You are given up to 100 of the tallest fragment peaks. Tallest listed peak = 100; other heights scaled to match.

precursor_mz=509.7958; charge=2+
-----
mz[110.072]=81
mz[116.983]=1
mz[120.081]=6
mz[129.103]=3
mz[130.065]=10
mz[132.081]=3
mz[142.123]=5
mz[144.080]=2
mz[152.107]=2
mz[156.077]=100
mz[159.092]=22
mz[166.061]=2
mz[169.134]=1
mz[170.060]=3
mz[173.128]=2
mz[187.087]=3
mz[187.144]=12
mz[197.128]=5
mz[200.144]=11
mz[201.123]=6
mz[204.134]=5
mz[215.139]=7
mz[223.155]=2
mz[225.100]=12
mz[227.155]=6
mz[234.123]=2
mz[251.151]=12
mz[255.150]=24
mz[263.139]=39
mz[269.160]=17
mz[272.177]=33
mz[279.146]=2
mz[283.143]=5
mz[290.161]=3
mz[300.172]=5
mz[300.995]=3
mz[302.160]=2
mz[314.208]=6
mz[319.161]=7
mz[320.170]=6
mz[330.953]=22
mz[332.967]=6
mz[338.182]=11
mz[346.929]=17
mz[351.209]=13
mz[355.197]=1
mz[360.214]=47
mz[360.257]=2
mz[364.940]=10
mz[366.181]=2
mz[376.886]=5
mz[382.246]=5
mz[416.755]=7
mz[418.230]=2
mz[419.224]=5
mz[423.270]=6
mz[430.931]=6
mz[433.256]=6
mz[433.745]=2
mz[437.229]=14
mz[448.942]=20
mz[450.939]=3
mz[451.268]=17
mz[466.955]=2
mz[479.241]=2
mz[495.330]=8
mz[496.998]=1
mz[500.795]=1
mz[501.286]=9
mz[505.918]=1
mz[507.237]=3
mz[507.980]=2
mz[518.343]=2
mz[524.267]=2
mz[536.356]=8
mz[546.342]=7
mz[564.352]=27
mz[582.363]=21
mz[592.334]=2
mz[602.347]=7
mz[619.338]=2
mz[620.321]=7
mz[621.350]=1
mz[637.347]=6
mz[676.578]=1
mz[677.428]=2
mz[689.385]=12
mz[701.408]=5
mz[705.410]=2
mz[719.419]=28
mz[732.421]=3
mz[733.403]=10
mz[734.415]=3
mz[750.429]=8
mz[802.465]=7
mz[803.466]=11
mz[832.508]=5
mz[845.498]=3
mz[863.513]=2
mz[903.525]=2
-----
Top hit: WLHSLLLH [firm, 99%]
Modified residues: none
Chemical formula: C50H75N13O10
Precursor error: +1.0 ppm
Precursor neutral mass: 1017.577 Da
Stretches of unproven order: none
Marked peaks: imm H 110.072, y1 156.077, imm W 159.092, int SL-CO 173.128, int SL 201.123, int HS 225.100, y2-H2O 251.151, y2 269.160, a2 272.177, b2 300.172, int SLL 314.208, int LHS-H2O 320.170, int LHS 338.182, y6-H2O++ 351.209, y6++ 360.214, y3 382.246, y7++ 416.755, b3-H2O 419.224, b3 437.229, int LHSL 451.268, y4 495.330, precursor-H2O++ 500.795, precursor-NH3++ 501.286, b4 524.267, y5-H2O 564.352, y5 582.363, b5-H2O 619.338, b5 637.347, y6-H2O 701.408, y6 719.419, b6-H2O 732.421, b6 750.429, y7 832.508, b7-H2O 845.498, b7 863.513

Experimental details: The sample derives from Homo sapiens. Acquired with HCD fragmentation.